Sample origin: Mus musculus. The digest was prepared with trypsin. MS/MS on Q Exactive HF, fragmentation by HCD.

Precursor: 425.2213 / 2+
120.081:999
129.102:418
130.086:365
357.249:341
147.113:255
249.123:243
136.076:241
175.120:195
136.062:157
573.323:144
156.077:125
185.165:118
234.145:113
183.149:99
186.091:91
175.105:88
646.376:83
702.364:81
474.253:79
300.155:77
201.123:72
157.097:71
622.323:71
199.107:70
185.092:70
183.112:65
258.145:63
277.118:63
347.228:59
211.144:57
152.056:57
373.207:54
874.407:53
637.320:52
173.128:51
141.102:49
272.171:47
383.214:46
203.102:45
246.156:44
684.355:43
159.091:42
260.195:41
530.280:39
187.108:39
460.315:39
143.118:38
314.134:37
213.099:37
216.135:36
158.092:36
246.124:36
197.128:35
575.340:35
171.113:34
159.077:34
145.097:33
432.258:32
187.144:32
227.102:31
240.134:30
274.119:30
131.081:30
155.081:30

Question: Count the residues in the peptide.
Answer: A total of 7 residues.

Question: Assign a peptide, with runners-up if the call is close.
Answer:
* FESEPLK - 0.95

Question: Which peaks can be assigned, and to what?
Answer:
imm F	120.081
y(1)-H2O	129.102
y(1)-NH3	130.086
y(1)	147.113
int(PL-CO)	183.149
int(EP-CO)	199.107
int(PL)	211.144
int(EP)	227.102
a(2)	249.123
y(2)	260.195
b(2)	277.118
int(SEP)	314.134
y(3)	357.249
y(5)	573.323
y(6)-H2O	684.355
y(6)	702.364

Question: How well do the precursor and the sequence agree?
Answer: By calculation the m/z is 425.2213, which means an error of +0.1 ppm.